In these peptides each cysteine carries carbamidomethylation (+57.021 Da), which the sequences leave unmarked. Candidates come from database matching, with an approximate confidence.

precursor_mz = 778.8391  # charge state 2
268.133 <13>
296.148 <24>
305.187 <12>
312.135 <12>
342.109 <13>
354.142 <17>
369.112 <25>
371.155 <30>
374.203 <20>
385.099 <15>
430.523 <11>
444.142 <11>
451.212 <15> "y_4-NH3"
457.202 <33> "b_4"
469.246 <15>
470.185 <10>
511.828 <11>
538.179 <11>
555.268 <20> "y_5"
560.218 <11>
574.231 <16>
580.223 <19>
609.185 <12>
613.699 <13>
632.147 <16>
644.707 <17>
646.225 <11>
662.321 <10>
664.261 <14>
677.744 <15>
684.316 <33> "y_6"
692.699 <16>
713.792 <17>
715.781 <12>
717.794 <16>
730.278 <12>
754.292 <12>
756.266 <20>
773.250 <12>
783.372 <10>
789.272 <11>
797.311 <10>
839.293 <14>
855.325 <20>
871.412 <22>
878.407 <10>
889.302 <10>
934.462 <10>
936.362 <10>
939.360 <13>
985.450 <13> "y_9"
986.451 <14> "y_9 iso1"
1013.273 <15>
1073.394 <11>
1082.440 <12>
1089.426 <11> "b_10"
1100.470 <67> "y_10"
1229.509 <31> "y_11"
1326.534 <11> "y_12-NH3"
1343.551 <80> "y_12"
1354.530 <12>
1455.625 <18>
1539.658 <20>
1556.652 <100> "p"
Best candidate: NVNEDDSVESYTGK
Certainty: secure, 99%
Mods: none; Formula: C63H97N17O29; Share of listed intensity explained: 36%; Bond coverage: 7 of 13; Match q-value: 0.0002; Observed mass: 1555.664 Da

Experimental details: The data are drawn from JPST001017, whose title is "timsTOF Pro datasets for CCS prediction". Origin (species): Escherichia coli. Tryptic digest of Escherichia coli proteins was fractionated by strong cation exchange (SCX) StageTips and measured on a trapped ion mobility instrument. The data serve to test a model that predicts peptide collision cross section (CCS) values. Sample conditions: run type: fraction series; extract: tryptic digest, SCX StageTip fractionation; fraction: SCX fraction 2. Peptides were generated by digestion with trypsin. Analysis was carried out on timsTOF Pro.